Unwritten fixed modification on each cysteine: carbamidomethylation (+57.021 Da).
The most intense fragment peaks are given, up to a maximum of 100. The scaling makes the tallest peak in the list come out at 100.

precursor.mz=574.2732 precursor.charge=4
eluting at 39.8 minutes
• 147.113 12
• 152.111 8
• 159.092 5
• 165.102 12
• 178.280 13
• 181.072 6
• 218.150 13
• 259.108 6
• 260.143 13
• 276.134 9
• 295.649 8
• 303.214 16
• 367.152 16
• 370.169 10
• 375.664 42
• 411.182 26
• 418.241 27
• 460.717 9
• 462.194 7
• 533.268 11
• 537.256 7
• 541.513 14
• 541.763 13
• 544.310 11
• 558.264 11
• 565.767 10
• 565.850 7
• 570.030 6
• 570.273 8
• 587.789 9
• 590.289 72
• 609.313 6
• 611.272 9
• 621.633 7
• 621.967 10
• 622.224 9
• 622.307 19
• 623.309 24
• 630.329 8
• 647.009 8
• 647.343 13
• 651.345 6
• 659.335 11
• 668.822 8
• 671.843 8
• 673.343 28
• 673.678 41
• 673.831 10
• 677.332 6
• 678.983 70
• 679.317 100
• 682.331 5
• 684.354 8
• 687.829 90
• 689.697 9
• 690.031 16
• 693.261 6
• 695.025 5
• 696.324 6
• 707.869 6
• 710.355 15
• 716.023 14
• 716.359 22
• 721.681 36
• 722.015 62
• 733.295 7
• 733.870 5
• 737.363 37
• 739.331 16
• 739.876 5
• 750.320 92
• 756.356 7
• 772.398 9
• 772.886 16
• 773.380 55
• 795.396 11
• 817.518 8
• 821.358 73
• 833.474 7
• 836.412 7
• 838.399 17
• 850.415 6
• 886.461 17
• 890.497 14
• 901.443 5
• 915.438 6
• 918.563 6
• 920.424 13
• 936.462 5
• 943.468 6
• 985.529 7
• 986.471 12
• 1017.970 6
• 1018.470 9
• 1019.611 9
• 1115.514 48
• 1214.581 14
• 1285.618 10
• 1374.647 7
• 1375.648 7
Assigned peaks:
- 147.11: y1
- 303.21: y2
- 152.11: y2^2
- 418.24: y3
- 533.27: y4
- 590.29: y5
- 295.65: y5^2
- 750.32: y6
- 375.66: y6^2
- 821.36: y7
- 411.18: y7^2
- 920.42: y8
- 460.72: y8^2
- 850.42: y14^2
- 621.63: y15^3
- 1017.97: y17^2
- 678.98: y17^3
- 721.68: y18^3
- 541.51: y18^4
- 260.14: b2
- 587.79: b9^2
- 623.31: b10^2
- 1374.65: b11
- 687.83: b11^2
- 737.36: b12^2
- 772.89: b13^2
- 733.30: y6-NH3
- 367.15: y6-NH3^2
- 679.32: b11-NH3^2
- 541.76: y18^4 M+1
- 621.97: y15^3 M+1
- 622.31: y15^3 M+2
- 722.02: y18^3 M+1
- 1018.47: y17^2 M+1
- 1375.65: b11 M+1
Putative peptide: MKGDYFRYLAEVACGDDRK (prob. 0.99)
Modifications: only the fixed ones | Theoretical neutral mass: 2293.0620 Da | Error: +0.7 ppm | Intensity explained: 57% | Measured neutral mass: 2293.064 Da

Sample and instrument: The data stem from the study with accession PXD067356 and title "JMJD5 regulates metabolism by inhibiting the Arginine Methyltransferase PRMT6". Species listed for the study: Homo sapiens and Mus musculus. Sample details: genotype: JMJD5 wild type. Protein digestion was performed with trypsin. Fragmentation was carried out by HCD, with Orbitrap Fusion Lumos as the instrument.